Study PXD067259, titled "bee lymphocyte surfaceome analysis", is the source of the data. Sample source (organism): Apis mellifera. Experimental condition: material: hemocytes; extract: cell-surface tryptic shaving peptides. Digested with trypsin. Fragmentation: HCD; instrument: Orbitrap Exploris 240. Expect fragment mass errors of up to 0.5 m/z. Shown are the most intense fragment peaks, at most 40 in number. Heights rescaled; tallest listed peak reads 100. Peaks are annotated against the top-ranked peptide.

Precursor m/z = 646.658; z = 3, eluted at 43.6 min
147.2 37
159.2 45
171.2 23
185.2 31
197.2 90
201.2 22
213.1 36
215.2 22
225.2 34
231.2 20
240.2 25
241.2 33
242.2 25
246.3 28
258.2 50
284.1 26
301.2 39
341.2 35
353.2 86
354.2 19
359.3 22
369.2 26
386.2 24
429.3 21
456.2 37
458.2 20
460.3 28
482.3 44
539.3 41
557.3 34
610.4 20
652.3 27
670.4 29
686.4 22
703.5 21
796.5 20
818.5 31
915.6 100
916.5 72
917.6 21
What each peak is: 147.2 [y1], 246.3 [y2], 359.3 [y3], 460.3 [y4], 703.5 [y6], 818.5 [y7], 915.6 [y8], 458.2 [y8++], 225.2 [b2], 353.2 [b3], 482.3 [b4], 610.4 [b5], 796.5 [b6], 686.4 [y6-NH3], 197.2 [a2], 159.2 [Imm-W], 354.2 [b3 iso1], 916.5 [y8 iso1]
Possible identities:
#1 (-17.03)-QIQEQWNIPDQDTIVK (0.99)
PTMs: cyclisation to pyroglutamate on the N-terminus | Elemental formula: C86H132N22O29 | Theoretical neutral mass: 1936.9531 Da | Intensity explained: 53% | Cleavages seen: 12 of 15 | Order not fixed by the main ion series: Q1-I2, N7-I8, Q11-D12